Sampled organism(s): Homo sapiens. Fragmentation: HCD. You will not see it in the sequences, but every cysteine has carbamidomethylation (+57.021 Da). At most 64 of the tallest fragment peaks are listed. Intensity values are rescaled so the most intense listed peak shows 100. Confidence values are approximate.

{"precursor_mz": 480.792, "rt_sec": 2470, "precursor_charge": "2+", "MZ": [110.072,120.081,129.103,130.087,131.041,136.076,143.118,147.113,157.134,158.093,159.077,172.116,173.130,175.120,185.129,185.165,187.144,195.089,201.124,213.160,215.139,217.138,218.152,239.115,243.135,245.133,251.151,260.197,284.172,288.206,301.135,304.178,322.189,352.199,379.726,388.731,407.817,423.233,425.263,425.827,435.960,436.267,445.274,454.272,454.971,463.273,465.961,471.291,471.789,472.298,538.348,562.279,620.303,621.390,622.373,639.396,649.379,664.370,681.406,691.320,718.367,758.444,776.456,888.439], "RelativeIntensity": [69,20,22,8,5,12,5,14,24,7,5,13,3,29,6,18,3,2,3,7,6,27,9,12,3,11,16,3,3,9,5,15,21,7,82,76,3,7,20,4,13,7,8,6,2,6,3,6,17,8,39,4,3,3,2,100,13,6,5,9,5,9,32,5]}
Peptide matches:
- ALHTLHLR | 0.99
Modified residues: none
Formula: C43H73N15O10
Calculated mass: 959.5665 Da
Intensity explained: 68%
Bonds covered: 7 of 7
Protein: Calpain-5 (CAPN5, O15484)
Position in protein: 606-613
Protein's organism: Homo sapiens
Stretches of unproven order: none
Fragment annotation:
110.07: H immonium
157.13: a2
158.09: y1-NH3
175.12: y1
185.13: b2
187.14: int. TL-CO
215.14: int. TL
239.12: int. HT
251.15: int. LH
288.21: y2
304.18: b3-H2O
322.19: b3
352.20: int. LHT
379.73: y6-H2O++
388.73: y6++
423.23: b4
425.26: y3
436.27: y7-H2O++
445.27: y7++
471.79: precursor-H2O++
538.35: y4
621.39: y5-H2O
622.37: y5-NH3
639.40: y5
758.44: y6-H2O
776.46: y6